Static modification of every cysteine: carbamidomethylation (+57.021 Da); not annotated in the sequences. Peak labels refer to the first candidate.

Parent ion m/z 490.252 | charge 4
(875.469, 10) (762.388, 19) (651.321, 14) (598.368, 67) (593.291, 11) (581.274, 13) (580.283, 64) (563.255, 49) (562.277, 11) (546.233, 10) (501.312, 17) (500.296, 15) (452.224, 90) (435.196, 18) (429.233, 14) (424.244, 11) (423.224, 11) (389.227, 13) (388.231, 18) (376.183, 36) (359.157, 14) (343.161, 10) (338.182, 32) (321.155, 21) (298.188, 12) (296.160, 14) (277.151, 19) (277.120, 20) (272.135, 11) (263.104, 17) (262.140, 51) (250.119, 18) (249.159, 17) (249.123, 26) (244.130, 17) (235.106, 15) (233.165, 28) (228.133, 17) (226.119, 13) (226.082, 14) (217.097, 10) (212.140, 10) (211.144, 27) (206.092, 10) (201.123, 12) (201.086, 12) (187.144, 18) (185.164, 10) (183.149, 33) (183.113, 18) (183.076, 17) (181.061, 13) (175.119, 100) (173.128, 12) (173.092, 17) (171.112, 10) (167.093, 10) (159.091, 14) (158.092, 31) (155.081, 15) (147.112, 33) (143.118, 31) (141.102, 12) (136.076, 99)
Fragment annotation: 175.12 -> y1, 338.18 -> y2, 452.22 -> y3, 580.28 -> y4, 263.10 -> b2, 762.39 -> b6, 875.47 -> b7, 158.09 -> y1-17, 321.16 -> y2-17, 435.20 -> y3-17, 563.26 -> y4-17, 429.23 -> b7-18^2, 235.11 -> a2, 500.30 -> internal QRSK, 136.08 -> Y immonium
ID: FDQRSKIFENLQNYR
Conf.: 0.99
Formula: C87H132N26O26
Theoretical neutral mass: 1956.9806 Da
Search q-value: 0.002

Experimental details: Digestion protease: trypsin. The fragmentation method was HCD.